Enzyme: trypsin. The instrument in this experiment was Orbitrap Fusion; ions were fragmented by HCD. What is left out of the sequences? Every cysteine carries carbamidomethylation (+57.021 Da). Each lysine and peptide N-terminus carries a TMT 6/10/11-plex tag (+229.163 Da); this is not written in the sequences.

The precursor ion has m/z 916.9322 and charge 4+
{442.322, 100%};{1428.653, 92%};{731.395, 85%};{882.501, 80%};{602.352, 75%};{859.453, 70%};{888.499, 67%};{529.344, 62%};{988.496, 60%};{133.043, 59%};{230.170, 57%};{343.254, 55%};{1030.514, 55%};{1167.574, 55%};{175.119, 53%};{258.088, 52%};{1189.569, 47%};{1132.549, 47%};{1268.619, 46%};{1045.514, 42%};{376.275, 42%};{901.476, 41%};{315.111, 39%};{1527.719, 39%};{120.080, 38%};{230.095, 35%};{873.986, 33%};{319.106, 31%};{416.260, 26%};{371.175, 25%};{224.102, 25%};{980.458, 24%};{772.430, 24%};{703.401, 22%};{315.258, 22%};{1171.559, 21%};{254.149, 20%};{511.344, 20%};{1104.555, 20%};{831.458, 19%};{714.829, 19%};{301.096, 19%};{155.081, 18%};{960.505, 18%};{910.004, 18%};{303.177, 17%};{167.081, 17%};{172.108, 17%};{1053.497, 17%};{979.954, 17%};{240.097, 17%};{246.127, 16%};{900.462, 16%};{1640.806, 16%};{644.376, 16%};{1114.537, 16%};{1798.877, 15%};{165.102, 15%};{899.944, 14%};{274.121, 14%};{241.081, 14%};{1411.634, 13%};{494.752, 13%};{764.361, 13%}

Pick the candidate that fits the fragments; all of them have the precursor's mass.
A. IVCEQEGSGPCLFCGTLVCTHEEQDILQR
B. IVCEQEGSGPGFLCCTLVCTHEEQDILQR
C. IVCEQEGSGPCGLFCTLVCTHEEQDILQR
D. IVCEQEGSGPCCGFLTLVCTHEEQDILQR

Select A (IVCEQEGSGPCLFCGTLVCTHEEQDILQR). In terms of matched b and y ions, the counts are 28 for A, 24 for B, 24 for C and 24 for D.

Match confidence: almost certain
Peak identities: 120.080 Imm-F, 133.043 Imm-C(cam), 155.081 GP internal, 175.119 y1+, 230.095 PC-CO internal, 230.170 whole tag, 246.127 CL-CO internal, 258.088 PC internal, 274.121 CL internal, 301.096 CGT-H2O internal, 303.177 y2+, 315.111 GPC internal, 315.258 a1+, 319.106 CGT internal, 343.254 b1+, 371.175 PCL internal, 416.260 y3+, 442.322 b2+, 529.344 y4+, 602.352 b3+, 644.376 y5+, 703.401 a4+, 714.829 y11++, 731.395 b4+, 764.361 y12++, 772.430 y6+, 831.458 a5+, 859.453 b5+, 899.944 y15++, 901.476 y7+, 960.505 a6+, 979.954 y16++, 980.458 y16++ isotope, 988.496 b6+, 1030.514 y8+, 1045.514 b7+, 1053.497 y17++, 1104.555 a8+, 1114.537 b8-H2O+, 1132.549 b8+, 1167.574 y9+, 1171.559 b9-H2O+, 1189.569 b9+, 1268.619 y10+, 1411.634 y11-NH3+, 1428.653 y11+, 1527.719 y12+, 1640.806 y13+, 1798.877 y15+